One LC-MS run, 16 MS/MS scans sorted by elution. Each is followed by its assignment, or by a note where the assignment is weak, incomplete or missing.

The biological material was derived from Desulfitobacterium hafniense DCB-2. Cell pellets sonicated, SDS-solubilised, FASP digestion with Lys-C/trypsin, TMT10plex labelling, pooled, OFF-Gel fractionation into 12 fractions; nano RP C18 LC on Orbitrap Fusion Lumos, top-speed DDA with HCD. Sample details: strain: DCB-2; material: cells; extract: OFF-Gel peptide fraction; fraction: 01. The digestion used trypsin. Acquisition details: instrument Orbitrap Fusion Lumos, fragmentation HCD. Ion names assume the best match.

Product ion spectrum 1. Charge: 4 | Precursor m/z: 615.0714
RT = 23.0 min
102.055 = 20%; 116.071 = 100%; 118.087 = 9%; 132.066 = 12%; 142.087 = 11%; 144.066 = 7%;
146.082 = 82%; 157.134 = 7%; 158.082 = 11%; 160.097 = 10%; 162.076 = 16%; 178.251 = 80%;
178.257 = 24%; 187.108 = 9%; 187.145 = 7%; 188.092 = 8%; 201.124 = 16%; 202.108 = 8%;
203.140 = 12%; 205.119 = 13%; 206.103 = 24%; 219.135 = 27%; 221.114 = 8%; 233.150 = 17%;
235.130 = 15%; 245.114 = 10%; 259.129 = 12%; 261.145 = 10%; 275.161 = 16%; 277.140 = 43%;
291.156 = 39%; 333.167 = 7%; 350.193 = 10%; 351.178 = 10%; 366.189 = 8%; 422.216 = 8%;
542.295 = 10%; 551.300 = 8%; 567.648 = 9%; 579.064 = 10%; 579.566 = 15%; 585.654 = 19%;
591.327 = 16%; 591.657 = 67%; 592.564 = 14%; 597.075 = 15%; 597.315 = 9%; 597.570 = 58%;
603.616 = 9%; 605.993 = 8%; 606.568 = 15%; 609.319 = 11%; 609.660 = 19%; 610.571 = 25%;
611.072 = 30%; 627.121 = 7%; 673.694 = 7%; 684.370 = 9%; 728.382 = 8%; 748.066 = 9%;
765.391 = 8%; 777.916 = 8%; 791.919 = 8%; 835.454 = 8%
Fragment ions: no assignments
Proposed peptides: no reliable match

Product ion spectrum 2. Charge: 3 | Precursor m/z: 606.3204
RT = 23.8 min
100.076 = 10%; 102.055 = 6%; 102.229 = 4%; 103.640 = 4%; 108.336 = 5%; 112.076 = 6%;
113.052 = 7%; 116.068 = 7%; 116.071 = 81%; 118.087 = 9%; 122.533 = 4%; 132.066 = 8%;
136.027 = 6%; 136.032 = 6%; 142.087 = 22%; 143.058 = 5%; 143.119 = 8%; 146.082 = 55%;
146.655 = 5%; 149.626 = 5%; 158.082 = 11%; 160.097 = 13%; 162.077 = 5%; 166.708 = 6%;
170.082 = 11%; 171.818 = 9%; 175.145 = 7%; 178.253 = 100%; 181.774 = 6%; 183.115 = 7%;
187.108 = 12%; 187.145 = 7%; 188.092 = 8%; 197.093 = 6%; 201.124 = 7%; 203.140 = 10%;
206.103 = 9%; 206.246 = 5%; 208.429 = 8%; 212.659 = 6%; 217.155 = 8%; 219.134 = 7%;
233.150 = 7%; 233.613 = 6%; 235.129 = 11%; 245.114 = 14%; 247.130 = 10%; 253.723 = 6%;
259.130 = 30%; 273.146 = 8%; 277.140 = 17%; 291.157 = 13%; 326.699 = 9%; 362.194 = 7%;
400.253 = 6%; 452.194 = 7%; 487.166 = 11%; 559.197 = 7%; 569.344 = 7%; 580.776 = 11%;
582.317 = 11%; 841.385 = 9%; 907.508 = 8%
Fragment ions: no assignments
Proposed peptides: no peptide assigned

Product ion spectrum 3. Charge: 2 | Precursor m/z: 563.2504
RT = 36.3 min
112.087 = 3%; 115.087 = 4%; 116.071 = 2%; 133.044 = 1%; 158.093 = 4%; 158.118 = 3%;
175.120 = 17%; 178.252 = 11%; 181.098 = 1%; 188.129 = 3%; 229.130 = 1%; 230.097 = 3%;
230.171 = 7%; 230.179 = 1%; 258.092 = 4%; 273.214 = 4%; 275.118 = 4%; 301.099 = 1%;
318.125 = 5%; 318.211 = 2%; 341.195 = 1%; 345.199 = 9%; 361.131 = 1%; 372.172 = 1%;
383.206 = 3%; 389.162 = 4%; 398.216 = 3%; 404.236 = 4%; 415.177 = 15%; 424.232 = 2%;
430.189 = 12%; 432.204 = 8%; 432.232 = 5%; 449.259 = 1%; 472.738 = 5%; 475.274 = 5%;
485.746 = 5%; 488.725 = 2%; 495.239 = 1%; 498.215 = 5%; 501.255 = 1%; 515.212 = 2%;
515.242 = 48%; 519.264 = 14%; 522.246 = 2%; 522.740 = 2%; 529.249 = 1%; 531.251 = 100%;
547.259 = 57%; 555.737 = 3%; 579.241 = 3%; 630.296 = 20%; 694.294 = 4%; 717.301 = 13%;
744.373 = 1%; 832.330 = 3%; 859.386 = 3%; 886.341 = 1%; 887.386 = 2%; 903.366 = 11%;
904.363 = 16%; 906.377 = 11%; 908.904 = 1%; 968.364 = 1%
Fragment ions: {"531.251": "p-CH4SO++", "547.259": "b(3)+", "515.242": "y(4)-CH4SO+", "630.296": "b(4)-CH4SO+", "175.120": "y(1)+", "415.177": "y(3)-NH3+", "519.264": "a(3)+", "717.301": "y(6)-CH4SO+", "345.199": "b(1)+", "432.204": "y(3)+", "230.171": "cleaved tag", "432.232": "b(2)+", "318.125": "y(2)-NH3+", "694.294": "b(4)+", "158.093": "y(1)-NH3+", "404.236": "a(2)+", "579.241": "y(4)+", "112.087": "imm(R-NH3)", "887.386": "b(6)-CH4SO+", "529.249": "b(3)-H2O+", "133.044": "imm(C(cam))"}
Proposed peptides:
1) (tmt)-DSDM(ox)PC(cam)R, moderate, 75%

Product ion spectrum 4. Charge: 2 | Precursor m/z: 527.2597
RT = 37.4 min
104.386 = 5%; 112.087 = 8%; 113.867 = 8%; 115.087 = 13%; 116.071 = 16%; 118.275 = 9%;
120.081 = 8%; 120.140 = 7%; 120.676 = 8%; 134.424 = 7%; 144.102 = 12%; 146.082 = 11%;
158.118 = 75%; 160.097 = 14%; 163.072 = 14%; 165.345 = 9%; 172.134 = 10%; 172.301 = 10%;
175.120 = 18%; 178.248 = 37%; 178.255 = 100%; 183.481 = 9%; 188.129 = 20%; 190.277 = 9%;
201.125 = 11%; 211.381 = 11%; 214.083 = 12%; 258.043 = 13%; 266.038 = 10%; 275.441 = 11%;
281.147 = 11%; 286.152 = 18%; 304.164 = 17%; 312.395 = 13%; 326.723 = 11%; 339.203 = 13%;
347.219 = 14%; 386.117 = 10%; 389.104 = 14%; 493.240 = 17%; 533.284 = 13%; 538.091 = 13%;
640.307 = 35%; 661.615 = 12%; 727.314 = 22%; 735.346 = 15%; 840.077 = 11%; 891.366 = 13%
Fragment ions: no assignments
Proposed peptides: unknown

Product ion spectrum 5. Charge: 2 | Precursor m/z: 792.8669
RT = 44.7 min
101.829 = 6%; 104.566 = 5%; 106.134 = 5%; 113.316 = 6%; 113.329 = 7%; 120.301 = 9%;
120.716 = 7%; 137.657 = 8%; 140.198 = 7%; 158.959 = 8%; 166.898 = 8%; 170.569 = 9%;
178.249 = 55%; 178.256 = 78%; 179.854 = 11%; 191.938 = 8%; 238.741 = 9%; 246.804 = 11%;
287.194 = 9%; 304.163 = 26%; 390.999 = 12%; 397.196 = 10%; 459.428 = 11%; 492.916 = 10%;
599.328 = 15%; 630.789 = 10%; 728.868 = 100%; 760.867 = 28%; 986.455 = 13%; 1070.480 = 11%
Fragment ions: no assignments
Proposed peptides: unknown

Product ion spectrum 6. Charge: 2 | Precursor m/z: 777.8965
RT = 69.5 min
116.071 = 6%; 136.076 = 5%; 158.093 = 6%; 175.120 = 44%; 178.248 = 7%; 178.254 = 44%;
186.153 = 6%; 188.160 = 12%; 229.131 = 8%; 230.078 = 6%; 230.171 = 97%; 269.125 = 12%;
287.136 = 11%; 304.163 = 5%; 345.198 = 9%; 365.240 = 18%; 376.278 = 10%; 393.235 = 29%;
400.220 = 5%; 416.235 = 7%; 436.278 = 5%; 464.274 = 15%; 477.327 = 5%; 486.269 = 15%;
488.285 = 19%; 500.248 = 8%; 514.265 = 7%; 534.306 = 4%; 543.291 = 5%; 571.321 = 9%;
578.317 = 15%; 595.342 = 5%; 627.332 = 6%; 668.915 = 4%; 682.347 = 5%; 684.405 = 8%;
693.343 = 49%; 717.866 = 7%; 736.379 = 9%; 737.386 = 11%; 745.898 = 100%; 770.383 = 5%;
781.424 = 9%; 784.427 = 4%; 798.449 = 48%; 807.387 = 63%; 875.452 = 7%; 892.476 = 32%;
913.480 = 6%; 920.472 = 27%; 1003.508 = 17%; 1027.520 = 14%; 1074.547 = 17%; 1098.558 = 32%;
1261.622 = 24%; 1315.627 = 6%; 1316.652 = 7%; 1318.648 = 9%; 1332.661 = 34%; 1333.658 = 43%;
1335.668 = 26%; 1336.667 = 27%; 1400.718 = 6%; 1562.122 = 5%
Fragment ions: {"745.898": "p-CH4SO++", "230.171": "cleaved tag", "807.387": "b(5)+", "693.343": "b(4)+", "798.449": "y(7)-CH4SO+", "175.120": "y(1)+", "892.476": "a(6)+", "1098.558": "y(10)-CH4SO+", "393.235": "b(1)+", "920.472": "b(6)+", "488.285": "y(4)+", "365.240": "a(1)+", "1003.508": "b(7)-CH4SO+", "1074.547": "b(8)-CH4SO+", "578.317": "b(3)+", "464.274": "b(2)+", "1027.520": "y(9)-CH4SO+", "287.136": "y(2)-NH3+", "571.321": "y(5)-CH4SO+", "684.405": "y(6)-CH4SO+", "913.480": "y(8)-CH4SO+", "158.093": "y(1)-NH3+", "304.163": "y(2)+", "436.278": "a(2)+", "400.220": "y(3)-NH3+", "136.076": "imm(Y)"}
Proposed peptides:
1) (tmt)-YANDNIM(ox)AIER, very high, 99%

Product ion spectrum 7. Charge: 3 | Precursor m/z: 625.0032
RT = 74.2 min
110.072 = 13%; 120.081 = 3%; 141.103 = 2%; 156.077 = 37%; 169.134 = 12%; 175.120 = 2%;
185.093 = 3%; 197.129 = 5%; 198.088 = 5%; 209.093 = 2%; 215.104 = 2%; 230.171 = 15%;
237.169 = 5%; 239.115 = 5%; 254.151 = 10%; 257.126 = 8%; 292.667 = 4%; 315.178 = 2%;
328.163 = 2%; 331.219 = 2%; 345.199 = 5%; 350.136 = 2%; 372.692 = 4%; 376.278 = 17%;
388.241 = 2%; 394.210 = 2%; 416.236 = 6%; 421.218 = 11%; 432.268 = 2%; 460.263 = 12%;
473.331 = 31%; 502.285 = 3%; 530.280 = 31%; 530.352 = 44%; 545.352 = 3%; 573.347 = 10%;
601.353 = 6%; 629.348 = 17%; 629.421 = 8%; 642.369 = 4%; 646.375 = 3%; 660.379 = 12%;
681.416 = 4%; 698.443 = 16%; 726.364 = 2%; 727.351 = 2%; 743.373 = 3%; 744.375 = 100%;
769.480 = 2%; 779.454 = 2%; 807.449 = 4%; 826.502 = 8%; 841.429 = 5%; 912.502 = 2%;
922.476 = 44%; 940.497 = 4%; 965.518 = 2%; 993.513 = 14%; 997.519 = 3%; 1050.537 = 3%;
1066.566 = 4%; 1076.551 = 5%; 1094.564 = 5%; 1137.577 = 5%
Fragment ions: {"530.352": "y(3)+", "473.331": "y(2)+", "376.278": "y(1)+", "230.171": "cleaved tag", "629.421": "y(4)+", "237.169": "y(2)++", "345.199": "b(1)+"}
Proposed peptides:
1) (tmt)-DSNVDPVGAC(cam)VGPK(tmt), low, 55%

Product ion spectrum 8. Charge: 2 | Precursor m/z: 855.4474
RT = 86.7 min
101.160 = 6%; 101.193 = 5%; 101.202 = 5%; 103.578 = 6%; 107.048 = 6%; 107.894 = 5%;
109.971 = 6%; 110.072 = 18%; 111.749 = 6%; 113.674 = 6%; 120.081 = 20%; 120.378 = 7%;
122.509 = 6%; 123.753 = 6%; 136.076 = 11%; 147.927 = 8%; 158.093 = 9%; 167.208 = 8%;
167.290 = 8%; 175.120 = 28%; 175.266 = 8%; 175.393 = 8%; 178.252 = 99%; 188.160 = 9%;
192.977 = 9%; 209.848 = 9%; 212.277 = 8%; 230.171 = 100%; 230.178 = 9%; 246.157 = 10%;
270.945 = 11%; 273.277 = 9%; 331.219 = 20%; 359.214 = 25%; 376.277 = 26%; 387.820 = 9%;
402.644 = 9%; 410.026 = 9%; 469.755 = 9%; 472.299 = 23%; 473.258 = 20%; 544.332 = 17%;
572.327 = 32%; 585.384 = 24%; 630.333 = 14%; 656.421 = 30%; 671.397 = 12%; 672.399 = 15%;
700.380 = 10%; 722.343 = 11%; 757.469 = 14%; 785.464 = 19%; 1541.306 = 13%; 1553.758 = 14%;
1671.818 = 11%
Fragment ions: {"230.171": "cleaved tag", "572.327": "b(3)+", "175.120": "y(1)+", "359.214": "b(1)+", "473.258": "b(2)+", "120.081": "imm(F)", "331.219": "a(1)+", "544.332": "a(3)+", "630.333": "y(6)+", "671.397": "b(4)+", "246.157": "y(2)+", "158.093": "y(1)-NH3+"}
Proposed peptides:
1) (tmt)-ENVVFFDNAAQAR, high, 90%

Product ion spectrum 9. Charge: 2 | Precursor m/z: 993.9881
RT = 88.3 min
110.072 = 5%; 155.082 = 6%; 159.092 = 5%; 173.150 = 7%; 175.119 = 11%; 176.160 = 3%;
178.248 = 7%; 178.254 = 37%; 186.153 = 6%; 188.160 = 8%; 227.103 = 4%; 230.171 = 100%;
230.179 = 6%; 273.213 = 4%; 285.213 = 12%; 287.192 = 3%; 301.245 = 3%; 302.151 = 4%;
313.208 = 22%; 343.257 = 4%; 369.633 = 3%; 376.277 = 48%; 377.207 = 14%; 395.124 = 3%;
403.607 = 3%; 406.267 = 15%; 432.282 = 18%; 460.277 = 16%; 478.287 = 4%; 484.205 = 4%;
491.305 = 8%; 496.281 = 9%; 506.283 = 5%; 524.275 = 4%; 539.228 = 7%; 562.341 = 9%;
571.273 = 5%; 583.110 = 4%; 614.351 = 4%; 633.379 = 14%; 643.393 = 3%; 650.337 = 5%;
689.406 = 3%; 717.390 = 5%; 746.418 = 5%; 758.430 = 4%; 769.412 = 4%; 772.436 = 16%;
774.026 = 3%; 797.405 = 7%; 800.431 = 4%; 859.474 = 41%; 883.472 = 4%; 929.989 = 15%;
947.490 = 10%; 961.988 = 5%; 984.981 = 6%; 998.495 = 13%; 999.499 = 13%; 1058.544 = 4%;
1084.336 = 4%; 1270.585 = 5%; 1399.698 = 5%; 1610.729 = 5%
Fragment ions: {"230.171": "cleaved tag", "175.119": "y(1)+", "797.405": "b(5)+", "984.981": "p-H2O++", "717.390": "y(7)+", "1610.729": "y(15)+", "650.337": "b(4)+", "506.283": "b(2)+", "1270.585": "b(9)+", "769.412": "a(5)+", "478.287": "a(2)+"}
Proposed peptides:
1) (tmt)-FESGFSQEEALAEASR, moderate, 80%

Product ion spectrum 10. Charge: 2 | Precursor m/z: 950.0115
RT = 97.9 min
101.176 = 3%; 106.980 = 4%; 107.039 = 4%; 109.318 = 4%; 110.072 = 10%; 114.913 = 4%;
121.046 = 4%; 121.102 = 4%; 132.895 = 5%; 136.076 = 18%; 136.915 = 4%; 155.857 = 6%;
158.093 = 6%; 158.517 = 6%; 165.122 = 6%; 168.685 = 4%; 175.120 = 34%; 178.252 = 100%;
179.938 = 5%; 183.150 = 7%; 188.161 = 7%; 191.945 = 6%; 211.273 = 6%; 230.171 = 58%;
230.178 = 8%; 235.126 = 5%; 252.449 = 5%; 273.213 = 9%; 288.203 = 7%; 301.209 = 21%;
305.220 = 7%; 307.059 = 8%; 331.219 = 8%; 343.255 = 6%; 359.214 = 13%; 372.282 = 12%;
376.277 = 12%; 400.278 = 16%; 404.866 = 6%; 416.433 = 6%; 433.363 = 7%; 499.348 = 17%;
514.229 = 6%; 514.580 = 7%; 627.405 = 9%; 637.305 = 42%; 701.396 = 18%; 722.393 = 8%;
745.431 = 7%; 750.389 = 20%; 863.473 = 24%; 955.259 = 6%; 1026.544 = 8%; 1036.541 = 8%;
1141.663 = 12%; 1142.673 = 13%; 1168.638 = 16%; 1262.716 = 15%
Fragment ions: {"230.171": "cleaved tag", "637.305": "b(3)+", "175.120": "y(1)+", "863.473": "b(5)+", "750.389": "b(4)+", "136.076": "imm(Y)", "1262.716": "y(11)+", "359.214": "b(1)+", "722.393": "a(4)+", "1036.541": "y(9)+", "1026.544": "b(6)+", "331.219": "a(1)+", "158.093": "y(1)-NH3+"}
Proposed peptides:
1) (tmt)-EYDIIYQGGITLER, high, 95%

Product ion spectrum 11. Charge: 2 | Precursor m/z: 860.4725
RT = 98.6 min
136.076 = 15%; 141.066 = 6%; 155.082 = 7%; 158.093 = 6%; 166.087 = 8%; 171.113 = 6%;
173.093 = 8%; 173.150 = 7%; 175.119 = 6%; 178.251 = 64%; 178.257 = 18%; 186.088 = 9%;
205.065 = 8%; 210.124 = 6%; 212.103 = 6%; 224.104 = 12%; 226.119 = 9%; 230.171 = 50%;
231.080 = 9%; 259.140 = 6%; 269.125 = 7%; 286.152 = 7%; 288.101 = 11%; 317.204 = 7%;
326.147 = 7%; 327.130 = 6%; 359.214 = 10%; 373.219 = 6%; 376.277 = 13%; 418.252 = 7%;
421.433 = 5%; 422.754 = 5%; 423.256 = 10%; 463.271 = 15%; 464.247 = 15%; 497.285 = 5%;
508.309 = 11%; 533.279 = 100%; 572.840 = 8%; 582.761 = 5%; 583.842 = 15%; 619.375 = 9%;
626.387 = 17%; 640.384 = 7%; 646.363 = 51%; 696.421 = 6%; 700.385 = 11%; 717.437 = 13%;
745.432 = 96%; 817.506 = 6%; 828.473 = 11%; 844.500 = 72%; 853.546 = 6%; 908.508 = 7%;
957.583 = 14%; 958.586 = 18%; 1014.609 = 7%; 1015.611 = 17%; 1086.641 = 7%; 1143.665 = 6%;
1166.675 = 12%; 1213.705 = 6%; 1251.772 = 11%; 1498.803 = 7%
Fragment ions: no assignments
Proposed peptides: no reliable match

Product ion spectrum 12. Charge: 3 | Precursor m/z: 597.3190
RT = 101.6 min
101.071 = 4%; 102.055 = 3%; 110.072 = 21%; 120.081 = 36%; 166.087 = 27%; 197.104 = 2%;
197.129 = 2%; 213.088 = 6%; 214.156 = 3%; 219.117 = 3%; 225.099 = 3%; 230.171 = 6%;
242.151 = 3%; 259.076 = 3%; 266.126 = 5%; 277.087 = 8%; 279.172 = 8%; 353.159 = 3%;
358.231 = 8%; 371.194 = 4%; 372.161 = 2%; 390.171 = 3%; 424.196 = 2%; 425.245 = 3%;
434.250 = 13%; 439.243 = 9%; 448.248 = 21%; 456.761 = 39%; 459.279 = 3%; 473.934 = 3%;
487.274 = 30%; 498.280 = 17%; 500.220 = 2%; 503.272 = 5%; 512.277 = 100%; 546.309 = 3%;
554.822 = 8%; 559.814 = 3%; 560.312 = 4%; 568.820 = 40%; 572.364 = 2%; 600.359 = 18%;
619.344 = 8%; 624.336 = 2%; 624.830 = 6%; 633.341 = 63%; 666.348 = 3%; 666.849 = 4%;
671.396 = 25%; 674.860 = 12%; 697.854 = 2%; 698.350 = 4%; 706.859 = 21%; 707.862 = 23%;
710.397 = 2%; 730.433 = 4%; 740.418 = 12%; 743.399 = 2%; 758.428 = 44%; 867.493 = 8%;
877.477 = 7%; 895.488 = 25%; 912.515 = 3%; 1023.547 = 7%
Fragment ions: no assignments
Proposed peptides: unknown

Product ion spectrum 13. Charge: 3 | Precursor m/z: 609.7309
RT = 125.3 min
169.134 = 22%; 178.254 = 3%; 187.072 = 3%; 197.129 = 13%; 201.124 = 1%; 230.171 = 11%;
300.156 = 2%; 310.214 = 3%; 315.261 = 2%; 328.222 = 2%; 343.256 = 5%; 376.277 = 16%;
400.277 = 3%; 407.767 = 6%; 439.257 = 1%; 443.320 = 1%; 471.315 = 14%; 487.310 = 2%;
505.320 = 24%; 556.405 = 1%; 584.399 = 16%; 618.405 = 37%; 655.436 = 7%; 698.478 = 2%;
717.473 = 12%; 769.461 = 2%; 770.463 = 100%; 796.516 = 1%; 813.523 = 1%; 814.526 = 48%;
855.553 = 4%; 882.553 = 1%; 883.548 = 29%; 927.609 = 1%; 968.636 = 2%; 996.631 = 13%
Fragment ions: no assignments
Proposed peptides: not identified

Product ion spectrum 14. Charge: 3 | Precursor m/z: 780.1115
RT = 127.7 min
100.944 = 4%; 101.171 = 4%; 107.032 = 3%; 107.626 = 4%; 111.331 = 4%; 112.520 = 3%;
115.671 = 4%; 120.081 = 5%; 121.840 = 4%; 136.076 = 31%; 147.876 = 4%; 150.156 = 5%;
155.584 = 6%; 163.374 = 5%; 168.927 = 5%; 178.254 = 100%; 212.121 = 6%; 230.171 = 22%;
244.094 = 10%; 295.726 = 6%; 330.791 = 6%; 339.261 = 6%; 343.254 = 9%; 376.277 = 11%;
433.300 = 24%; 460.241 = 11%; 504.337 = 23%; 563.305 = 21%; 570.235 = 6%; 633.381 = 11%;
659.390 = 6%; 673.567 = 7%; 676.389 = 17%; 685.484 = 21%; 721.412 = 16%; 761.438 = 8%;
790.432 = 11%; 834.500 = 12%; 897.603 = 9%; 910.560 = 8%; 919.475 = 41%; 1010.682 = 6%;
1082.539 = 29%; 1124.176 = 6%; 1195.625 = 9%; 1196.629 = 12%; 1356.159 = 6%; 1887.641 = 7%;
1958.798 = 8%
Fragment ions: {"919.475": "b(6)+", "136.076": "imm(Y)", "1082.539": "b(7)+", "433.300": "y(2)+", "504.337": "y(3)+", "230.171": "cleaved tag", "563.305": "b(3)+", "676.389": "b(4)+", "1196.629": "b(8)+ isotope", "633.381": "y(4)+", "376.277": "y(1)+", "790.432": "b(5)+", "1195.625": "b(8)+", "761.438": "y(5)+", "120.081": "imm(F)"}
Proposed peptides:
1) (tmt)-DAFINEYLVGLLQEAGK(tmt), very high, 99%

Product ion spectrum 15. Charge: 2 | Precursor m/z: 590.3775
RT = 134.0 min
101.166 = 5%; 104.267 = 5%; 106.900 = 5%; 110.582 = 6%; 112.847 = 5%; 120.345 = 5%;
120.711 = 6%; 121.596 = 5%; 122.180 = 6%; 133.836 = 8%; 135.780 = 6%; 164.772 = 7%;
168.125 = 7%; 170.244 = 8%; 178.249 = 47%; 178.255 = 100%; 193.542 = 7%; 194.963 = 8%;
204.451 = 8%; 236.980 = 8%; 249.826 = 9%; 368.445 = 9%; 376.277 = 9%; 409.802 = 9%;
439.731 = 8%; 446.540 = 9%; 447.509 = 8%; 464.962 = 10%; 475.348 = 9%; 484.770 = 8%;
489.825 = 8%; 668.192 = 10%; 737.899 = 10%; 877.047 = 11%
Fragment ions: no assignments
Proposed peptides: none found

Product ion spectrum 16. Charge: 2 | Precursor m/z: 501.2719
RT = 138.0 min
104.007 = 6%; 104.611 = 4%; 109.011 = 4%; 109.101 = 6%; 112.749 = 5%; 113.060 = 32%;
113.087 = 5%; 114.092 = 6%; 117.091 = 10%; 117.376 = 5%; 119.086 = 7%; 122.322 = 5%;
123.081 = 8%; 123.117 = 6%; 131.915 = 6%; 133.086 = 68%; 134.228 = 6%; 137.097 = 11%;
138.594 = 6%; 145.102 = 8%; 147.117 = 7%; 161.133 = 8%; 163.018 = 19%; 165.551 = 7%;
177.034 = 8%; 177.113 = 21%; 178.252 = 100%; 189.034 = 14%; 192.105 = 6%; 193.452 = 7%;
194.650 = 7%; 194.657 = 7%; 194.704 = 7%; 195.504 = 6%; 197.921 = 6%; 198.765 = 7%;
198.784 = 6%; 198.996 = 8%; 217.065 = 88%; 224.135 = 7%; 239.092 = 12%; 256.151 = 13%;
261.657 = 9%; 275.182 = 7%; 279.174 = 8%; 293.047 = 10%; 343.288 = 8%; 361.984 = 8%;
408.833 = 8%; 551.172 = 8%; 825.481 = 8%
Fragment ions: no assignments
Proposed peptides: no peptide assigned